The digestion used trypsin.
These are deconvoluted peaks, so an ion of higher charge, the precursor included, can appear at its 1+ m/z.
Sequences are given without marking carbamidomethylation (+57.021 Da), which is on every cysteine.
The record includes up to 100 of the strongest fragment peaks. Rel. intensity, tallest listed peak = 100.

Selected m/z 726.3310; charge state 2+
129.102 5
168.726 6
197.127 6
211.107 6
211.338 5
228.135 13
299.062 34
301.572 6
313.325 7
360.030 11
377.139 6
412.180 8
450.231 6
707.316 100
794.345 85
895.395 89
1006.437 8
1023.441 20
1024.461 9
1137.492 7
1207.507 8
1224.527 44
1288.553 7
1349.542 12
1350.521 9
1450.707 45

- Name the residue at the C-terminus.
  R, arginine.

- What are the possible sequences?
  LNSNQTSPCSSTR (confidence 99%)

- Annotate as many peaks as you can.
  y_6 at 707.316, y_8 at 895.395, y_7 at 794.345, y_11 at 1224.527, y_9 at 1023.441, b_2 at 228.135, b_4-NH3 at 412.180, y_9-NH3 at 1006.437, y_11-NH3 at 1207.507, y_10 at 1137.492, y_4 at 450.231, b_2-NH3 at 211.107